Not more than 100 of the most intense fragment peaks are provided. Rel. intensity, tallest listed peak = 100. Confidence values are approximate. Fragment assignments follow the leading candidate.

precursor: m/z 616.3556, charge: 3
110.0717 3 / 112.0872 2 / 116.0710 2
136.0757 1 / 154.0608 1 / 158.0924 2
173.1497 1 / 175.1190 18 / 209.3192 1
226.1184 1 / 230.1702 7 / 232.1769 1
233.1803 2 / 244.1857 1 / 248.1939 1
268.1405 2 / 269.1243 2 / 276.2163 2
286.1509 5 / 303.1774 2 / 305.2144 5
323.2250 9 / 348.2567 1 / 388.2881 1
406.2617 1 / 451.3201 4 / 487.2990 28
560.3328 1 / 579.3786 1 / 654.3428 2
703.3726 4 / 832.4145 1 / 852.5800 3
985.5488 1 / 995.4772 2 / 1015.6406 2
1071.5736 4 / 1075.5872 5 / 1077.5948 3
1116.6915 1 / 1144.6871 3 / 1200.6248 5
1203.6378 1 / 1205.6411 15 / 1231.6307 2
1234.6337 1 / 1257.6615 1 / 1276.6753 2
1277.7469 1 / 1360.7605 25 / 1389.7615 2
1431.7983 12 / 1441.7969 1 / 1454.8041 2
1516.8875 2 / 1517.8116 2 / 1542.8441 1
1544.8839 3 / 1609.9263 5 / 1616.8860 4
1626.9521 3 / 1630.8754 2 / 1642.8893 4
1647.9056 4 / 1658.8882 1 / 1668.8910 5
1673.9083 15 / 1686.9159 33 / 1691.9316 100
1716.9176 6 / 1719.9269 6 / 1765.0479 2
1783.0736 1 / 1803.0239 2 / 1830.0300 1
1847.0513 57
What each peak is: none
Sequences that fit: not identified
Observed mass: 1846.045 Da

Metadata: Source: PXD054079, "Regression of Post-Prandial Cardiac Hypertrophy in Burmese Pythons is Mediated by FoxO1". The sample material stems from Python bivittatus. Sample details: material: heart ventricle tissue; mixed: pooled feeding timepoints (TMT multiplex). Peptides were produced with trypsin as the protease. Instrument used: Q Exactive HF-X. Charge deconvolution was applied to those fragments whose charge was readable.